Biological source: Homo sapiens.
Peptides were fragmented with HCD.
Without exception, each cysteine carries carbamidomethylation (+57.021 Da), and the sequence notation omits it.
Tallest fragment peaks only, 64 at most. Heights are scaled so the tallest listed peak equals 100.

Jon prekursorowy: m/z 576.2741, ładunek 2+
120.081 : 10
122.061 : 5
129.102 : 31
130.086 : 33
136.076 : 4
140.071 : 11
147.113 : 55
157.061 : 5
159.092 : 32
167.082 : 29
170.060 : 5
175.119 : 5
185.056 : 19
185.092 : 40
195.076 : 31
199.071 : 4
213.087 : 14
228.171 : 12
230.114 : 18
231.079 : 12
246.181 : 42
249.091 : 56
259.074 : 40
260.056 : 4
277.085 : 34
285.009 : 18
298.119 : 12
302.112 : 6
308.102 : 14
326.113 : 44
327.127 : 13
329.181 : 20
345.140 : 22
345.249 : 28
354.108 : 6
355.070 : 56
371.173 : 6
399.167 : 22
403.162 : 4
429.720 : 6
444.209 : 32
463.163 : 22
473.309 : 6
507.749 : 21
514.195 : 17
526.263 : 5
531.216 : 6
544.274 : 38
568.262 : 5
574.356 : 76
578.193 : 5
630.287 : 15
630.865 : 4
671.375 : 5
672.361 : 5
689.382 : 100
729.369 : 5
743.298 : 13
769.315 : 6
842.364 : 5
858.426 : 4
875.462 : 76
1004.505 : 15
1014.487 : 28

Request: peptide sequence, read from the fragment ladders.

Taking the precursor at m/z 576.2741 with its charge of 2+, we get a neutral mass of 1150.534 Da.

y ions, from the C-terminus, starting at water plus a proton (19.018):
y1 147.113: +128.095 = K
y2 246.181: +99.068 = V
y3 345.249: +99.068 = V
y4 473.309: +128.060 = Q
y5 574.356: +101.047 = T
y6 689.382: +115.026 = D
y7 875.462: +186.080 = W
y8 1004.505: +129.043 = E
From: last y ion; to: whole peptide (MH+); difference: 147.04 = M(+15.99)

Reading from the N-terminal end, the b series starts at a proton (1.007):
b2 277.085: +276.078 = maybe E + M(+15.99); order not shown
b3 463.163: +186.078 = W
b4 578.193: +115.030 = D

The assignment is M[+15.9949]EWDTQVVK, and calculation gives its mass as 1150.533 Da.

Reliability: confident, 99%
Fragment assignments:
mz,ion
147.113,y1
246.181,y2
345.249,y3
473.309,y4
574.356,y5
689.382,y6
875.462,y7
1004.505,y8
277.085,b2
463.163,b3
578.193,b4
129.102,y1-H2O
130.086,y1-NH3
228.171,y2-H2O
671.375,y6-H2O
672.361,y6-NH3
429.720,y7-NH3++
213.087,b2-CH4SO
259.074,b2-H2O
399.167,b3-CH4SO
514.195,b4-CH4SO
743.298,b6-CH4SO
842.364,b7-CH4SO
249.091,a2
544.274,precursor-CH4SO++
230.114,int(TQ)
302.112,int(WD)
327.127,int(DTQ-H2O)
329.181,int(TQV)
345.140,int(DTQ)
403.162,int(WDT)
444.209,int(DTQV)
531.216,int(WDTQ)
159.092,imm W